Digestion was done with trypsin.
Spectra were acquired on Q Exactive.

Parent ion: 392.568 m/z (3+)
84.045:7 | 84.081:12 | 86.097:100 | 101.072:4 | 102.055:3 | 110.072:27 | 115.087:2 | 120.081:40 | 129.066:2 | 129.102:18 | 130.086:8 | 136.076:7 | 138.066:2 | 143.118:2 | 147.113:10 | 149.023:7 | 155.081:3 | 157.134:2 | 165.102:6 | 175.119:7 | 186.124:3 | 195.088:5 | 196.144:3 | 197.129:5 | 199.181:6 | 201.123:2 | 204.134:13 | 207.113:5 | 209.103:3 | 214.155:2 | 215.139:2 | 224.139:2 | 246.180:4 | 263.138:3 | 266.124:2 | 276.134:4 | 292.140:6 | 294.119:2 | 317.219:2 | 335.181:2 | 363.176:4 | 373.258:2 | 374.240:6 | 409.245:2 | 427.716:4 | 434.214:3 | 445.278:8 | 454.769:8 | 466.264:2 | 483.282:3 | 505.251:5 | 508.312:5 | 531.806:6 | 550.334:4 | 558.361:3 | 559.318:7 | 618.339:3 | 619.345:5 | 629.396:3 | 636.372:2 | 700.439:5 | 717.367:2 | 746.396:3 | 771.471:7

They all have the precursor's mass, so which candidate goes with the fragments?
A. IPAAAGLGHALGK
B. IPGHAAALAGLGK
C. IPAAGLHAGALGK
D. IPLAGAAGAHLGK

Answer: B

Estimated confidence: 99%
Fragment ions: 84.081 imm K-NH3, 86.097 imm L/I, 101.072 int. AG-CO, 110.072 imm H, 129.066 int. AG, 129.102 y1-H2O, 130.086 y1-NH3, 147.113 y1, 155.081 int. PG, 186.124 y2-H2O, 195.088 int. GH, 204.134 y2, 209.103 int. HA, 266.124 int. GHA, 292.140 int. PGH, 317.219 y3, 363.176 int. PGHA, 374.240 y4, 434.214 int. PGHAA, 445.278 y5, 454.769 y10 2+, 483.282 y11 2+, 505.251 int. PGHAAA, 531.806 y12 2+, 558.361 y6, 618.339 b7, 629.396 y7, 700.439 y8, 771.471 y9